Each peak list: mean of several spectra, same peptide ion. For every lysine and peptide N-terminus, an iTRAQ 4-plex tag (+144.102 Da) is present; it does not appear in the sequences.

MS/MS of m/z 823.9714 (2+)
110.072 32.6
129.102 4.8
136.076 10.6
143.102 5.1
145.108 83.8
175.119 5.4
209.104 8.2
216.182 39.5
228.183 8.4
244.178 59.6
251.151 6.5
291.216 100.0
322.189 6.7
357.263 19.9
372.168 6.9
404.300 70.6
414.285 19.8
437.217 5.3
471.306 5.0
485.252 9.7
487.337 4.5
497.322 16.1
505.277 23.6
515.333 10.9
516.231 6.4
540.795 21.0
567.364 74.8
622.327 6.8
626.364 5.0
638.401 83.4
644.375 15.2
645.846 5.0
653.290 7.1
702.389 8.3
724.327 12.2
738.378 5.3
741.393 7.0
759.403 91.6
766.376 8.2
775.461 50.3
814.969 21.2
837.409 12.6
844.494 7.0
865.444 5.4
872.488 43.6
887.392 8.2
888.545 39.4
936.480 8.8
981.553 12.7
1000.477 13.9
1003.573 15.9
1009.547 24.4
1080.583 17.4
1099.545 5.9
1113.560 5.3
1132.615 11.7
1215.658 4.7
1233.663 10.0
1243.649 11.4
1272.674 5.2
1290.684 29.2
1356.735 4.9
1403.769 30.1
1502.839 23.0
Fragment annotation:
m/z 291.22: y1 +K
m/z 404.30: y2 +L
m/z 567.36: y3 +Y
m/z 638.40: y4 +A
m/z 775.46: y5 +H
m/z 888.55: y6 +L
m/z 1003.57: y7 +D
m/z 1132.62: y8 +E
m/z 1233.66: y9 +T
m/z 1290.68: y10 +G
m/z 645.85: y10(2+)
m/z 1403.77: y11 +L
m/z 702.39: y11(2+)
m/z 244.18: b1 +V
m/z 357.26: b2 +L
m/z 414.29: b3 +G
m/z 515.33: b4 +T
m/z 644.38: b5 +E
m/z 759.40: b6 +D
m/z 872.49: b7 +L
m/z 1009.55: b8 +H
m/z 505.28: b8(2+)
m/z 1080.58: b9 +A
m/z 540.80: b9(2+)
m/z 1243.65: b10 +Y
m/z 622.33: b10(2+)
m/z 1356.74: b11 +L
m/z 1215.66: y9-H2O
m/z 1272.67: y10-H2O
m/z 497.32: b4-H2O
m/z 626.36: b5-H2O
m/z 741.39: b6-H2O
m/z 216.18: a1
m/z 487.34: a4
m/z 844.49: a7
m/z 981.55: a8
m/z 814.97: parent-H2O(2+)
m/z 209.10: int(HA)
m/z 251.15: int(LH)
m/z 322.19: int(LHA)
m/z 372.17: int(HAY)
m/z 437.22: int(DLHA)
m/z 485.25: int(LHAY)
m/z 110.07: imm H
m/z 136.08: imm Y
m/z 145.11: tag ion
Proposed peptide: VLGTEDLHAYLK
Estimated confidence: high, 99%
Lower-ranked matches: nothing close
PTMs: only the fixed ones
Formula: C70[13C]6H123N17[15N]2O21

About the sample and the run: Biological source: Plasmodium falciparum. The technique used to fragment the peptides was HCD.